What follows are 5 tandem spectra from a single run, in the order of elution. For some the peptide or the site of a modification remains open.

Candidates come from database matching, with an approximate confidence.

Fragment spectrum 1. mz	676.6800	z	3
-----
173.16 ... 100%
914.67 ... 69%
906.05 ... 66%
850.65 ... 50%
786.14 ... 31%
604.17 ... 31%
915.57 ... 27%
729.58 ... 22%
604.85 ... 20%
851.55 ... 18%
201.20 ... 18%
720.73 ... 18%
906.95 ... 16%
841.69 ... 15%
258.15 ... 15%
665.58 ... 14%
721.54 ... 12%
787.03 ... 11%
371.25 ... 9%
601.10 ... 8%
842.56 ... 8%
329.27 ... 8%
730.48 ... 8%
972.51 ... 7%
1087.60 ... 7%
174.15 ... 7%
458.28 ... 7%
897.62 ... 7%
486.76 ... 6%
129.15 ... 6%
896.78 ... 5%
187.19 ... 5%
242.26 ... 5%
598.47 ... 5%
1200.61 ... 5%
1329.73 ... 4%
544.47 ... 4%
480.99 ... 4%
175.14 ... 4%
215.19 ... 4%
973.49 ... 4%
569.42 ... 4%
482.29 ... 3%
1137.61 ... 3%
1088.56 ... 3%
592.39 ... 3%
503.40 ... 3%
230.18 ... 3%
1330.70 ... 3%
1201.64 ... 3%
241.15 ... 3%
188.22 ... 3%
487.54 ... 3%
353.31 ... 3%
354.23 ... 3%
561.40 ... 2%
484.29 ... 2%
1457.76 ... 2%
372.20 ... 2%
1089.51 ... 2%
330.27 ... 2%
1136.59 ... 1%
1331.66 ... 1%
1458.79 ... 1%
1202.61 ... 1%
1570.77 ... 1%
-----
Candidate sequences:
  SIQEIQELDKD(-h2o)DESLRK | uncertain, 45%
  SIQEIQELDKDD(-h2o)ESLRK | outside chance, 25%
  SIQEIQELDKDDE(-h2o)SLRK | outside chance, 15%
  another sequence or form | outside chance, 15%
Protein: Rho GDP-dissociation inhibitor 1 (ARHGDIA, P52565) | Species: Homo sapiens
Identified fragments under the best match: 173.16 = a2; 914.67 = y15++; 850.65 = y14++; 786.14 = y13++; 604.17 = y15-H2O+++; 729.58 = y12++; 201.20 = b2; 720.73 = y12-H2O++ or y12-NH3++; 841.69 = y14-H2O++; 665.58 = y11++; 601.10 = y10++; 329.27 = b3; 972.51 = y8; 1087.60 = y9; 458.28 = b4; 129.15 = y1-H2O; 1200.61 = y10; 1329.73 = y11; 544.47 = y9++; 973.49 = y8 13C; 1088.56 = y9 13C; 503.40 = y4; 1330.70 = y11 13C; 1201.64 = y10 13C; 1457.76 = y12; 1458.79 = y12 13C; 1570.77 = y13

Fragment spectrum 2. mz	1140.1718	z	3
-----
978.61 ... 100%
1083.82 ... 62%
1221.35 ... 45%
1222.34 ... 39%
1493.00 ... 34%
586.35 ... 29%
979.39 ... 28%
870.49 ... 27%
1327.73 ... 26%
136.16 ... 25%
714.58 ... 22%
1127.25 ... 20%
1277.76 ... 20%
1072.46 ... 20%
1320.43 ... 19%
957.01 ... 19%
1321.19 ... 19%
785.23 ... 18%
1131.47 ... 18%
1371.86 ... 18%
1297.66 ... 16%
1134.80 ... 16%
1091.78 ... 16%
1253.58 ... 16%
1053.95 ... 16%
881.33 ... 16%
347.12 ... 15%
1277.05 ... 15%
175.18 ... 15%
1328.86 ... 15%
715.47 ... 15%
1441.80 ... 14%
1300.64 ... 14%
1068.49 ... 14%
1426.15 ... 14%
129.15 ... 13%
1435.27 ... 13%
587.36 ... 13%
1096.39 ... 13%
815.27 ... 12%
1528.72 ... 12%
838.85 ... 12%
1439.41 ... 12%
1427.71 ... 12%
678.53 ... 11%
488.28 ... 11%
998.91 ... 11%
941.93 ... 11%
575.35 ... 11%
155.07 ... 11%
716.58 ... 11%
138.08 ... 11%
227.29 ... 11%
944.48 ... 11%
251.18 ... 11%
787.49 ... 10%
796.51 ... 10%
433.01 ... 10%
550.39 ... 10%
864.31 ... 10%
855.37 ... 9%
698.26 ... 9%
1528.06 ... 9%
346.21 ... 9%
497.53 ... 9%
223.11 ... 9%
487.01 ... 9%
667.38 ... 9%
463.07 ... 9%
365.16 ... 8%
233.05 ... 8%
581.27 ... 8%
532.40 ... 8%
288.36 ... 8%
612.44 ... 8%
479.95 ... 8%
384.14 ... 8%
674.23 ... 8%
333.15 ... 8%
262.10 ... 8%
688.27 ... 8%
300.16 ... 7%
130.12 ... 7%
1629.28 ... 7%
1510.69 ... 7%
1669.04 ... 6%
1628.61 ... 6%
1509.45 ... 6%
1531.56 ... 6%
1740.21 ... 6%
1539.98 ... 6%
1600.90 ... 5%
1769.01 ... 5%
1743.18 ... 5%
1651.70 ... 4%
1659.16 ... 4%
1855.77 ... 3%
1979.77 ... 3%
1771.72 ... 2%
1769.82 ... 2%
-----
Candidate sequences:
  YSLADQTSGDQSPLPPCTPTPPCAEM[+15.9949]RED[-18.0106]SAR | outside chance, 15%
  YSLADQTSGDQSPLPPCTPTPPCAEM[+15.9949]RE[-18.0106]DSAR | outside chance, 10%
  another sequence or form | favoured, 75%
Identified fragments under the best match: 978.61 = y18++; 1083.82 = y20++; 1493.00 = y28++; 136.16 = imm(Y); 1127.25 = y21++; 1320.43 = y25++; 1253.58 = b12; 881.33 = y16++ or b17++; 1277.05 = y24++; 175.18 = y1; 1426.15 = y27-H2O++; 1435.27 = y27++; 251.18 = b2; 550.39 = b5; 698.26 = y6-NH3; 1528.06 = y29++; 346.21 = b3-H2O; 223.11 = a2; 233.05 = b2-H2O; 333.15 = y3; 1628.61 = y31++

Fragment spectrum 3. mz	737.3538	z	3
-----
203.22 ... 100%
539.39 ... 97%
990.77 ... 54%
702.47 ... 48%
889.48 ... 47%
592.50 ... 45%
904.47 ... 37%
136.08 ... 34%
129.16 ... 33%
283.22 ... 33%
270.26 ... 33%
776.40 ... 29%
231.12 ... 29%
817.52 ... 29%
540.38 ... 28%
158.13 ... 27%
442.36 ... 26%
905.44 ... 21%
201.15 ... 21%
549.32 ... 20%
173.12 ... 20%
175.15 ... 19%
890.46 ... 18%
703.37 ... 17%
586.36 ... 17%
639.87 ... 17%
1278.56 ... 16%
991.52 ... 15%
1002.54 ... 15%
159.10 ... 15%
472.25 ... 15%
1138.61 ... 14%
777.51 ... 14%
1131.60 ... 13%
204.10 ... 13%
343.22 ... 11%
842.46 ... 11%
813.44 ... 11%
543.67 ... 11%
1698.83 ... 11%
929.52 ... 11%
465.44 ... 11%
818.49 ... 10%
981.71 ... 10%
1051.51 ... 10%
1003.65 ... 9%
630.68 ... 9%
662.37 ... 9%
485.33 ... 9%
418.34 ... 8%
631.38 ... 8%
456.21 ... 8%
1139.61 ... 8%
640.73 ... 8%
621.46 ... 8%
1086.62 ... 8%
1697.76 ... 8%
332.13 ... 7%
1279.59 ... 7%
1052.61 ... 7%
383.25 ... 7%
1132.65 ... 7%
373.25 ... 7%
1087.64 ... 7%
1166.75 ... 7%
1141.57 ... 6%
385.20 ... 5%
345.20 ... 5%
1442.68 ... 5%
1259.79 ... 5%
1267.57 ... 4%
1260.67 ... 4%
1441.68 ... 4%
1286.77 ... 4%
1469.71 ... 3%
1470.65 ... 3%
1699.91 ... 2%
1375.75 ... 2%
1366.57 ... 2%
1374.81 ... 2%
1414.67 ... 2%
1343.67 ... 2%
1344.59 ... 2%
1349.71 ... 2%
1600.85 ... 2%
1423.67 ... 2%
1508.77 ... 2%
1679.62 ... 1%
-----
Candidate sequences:
  MVPGKPMCVESFSDYPPLGR | probable, 90%
Identified fragments: 203.22 = a2; 539.39 = y5; 990.77 = y18++; 702.47 = y6; 904.47 = y8; 136.08 = imm(Y); 270.26 = y5++; 231.12 = b2; 817.52 = y7; 540.38 = y5 13C; 158.13 = y1-NH3; 442.36 = y4; 905.44 = y8 13C; 173.12 = y3++; 175.15 = y1; 703.37 = y6 13C; 472.25 = b9++; 1138.61 = y10; 818.49 = y7 13C; 981.71 = y18-H2O++ or b18-NH3++; 1051.51 = y9; 485.33 = a5; 1139.61 = y10 13C; 1697.76 = y15; 1052.61 = y9 13C; 1141.57 = b11-H2O; 385.20 = b4; 345.20 = y3; 1267.57 = y11; 1469.71 = y13; 1470.65 = y13 13C; 1375.75 = b13-H2O; 1366.57 = y12; 1600.85 = y14; 1508.77 = b14

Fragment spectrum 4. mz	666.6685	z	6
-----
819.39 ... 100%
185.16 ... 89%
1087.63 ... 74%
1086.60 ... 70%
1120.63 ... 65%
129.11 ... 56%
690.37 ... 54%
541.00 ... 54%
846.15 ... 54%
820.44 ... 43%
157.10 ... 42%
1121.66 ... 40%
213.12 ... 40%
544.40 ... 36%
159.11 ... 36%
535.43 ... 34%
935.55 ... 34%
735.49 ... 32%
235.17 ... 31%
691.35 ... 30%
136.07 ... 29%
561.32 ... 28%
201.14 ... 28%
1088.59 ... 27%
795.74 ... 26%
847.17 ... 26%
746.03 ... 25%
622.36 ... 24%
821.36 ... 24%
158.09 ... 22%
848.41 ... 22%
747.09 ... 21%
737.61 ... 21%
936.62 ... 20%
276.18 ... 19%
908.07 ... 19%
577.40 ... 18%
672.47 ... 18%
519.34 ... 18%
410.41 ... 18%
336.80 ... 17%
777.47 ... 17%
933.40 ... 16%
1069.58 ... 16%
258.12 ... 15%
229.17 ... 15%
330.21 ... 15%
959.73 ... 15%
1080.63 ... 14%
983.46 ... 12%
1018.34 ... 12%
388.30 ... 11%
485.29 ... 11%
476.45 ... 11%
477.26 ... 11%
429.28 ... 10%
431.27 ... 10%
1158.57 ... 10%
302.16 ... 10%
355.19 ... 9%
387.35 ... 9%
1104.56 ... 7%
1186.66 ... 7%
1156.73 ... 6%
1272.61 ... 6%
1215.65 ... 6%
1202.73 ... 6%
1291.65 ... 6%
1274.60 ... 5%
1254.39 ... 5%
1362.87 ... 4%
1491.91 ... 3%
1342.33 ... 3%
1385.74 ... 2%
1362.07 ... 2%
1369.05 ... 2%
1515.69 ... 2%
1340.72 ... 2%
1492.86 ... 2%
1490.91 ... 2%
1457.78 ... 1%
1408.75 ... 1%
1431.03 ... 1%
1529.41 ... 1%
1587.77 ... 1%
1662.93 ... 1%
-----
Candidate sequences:
  FRDAAEELNASSRPQTWDEVTVEFKPGLFHGVGFR as its M+2 isotope | probable, 90%
Formula: C180H266N50O54 | Protein: G-protein coupled receptor-associated sorting protein 2 (GPRASP2, Q96D09) | Species: Homo sapiens
Identified fragments: 819.39 = b7 or y7; 1086.60 = y10; 690.37 = b6; 846.15 = y15++; 157.10 = y1-H2O; 159.11 = imm(W); 535.43 = y5; 735.49 = b19+++; 691.35 = b6 13C; 561.32 = b5; 795.74 = y14++; 746.03 = y13++; 276.18 = a2; 672.47 = y6; 410.41 = b7++ or y7++; 336.80 = y6++ or b6-H2O++; 1069.58 = y10-NH3; 983.46 = y26+++; 1202.73 = b21++; 1291.65 = b12; 1274.60 = b12-NH3; 1490.91 = y13

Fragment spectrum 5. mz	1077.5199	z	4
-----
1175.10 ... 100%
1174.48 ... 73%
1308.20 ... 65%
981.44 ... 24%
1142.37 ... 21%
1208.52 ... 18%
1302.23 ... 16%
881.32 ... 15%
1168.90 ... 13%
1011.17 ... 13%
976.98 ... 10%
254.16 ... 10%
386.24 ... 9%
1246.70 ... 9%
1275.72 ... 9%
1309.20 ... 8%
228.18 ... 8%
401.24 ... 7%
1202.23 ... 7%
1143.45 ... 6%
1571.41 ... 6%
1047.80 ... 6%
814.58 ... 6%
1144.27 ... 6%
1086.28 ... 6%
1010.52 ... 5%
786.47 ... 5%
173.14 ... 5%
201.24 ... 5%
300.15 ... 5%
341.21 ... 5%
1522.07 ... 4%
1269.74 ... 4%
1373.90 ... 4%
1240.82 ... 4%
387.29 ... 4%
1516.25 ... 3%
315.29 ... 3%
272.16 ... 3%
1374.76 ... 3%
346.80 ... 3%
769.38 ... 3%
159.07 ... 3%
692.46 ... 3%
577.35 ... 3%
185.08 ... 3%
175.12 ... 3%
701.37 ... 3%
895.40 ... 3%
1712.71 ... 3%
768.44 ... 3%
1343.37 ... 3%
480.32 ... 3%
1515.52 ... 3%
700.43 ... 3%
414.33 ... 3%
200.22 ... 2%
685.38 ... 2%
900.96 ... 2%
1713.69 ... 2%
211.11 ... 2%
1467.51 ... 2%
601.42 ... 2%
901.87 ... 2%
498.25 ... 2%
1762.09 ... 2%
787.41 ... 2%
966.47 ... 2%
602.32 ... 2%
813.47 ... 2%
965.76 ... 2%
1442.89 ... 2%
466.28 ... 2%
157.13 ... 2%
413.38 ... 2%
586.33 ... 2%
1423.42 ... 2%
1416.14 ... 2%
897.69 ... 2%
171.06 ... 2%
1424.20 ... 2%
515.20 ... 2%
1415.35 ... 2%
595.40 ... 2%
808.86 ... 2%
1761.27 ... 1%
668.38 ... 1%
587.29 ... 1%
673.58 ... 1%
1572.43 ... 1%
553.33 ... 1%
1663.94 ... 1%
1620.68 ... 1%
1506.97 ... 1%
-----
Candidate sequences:
  ASLNPSDTPPSVVNEDFLHDLKETNISYSQEADDRVFR as its M+1 isotope | uncertain, 60%
  ASLNPSDTPPSVVN(deam)EDFLHDLKETNISYSQEADDRVFR | outside chance, 15%
  another sequence or form | outside chance, 25%
Identified fragments under the best match: 1174.48 = y30+++; 1142.37 = y29+++; 1011.17 = b19++; 254.16 = b3-H2O; 386.24 = b4; 1246.70 = y32+++; 1275.72 = y33+++; 1086.28 = y18++; 786.47 = b8; 272.16 = b3; 346.80 = y5++; 769.38 = b8-NH3; 159.07 = b2; 692.46 = y5; 577.35 = y4; 175.12 = y1; 768.44 = b8-H2O; 685.38 = b7; 900.96 = y15++; 211.11 = y3++; 787.41 = b8 13C

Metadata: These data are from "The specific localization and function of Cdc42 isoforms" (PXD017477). This one is from Homo sapiens. Sample details: strain: HEK; material: cell lysate; extract: GFP-Trap immunoprecipitation, on-bead trypsin/LysC digest; time: 2 days after transfection. Digestion was done with trypsin. The instrument in this experiment was Orbitrap Fusion; ions were fragmented by HCD. Fragments were measured at unit resolution, so match them within 0.5 m/z.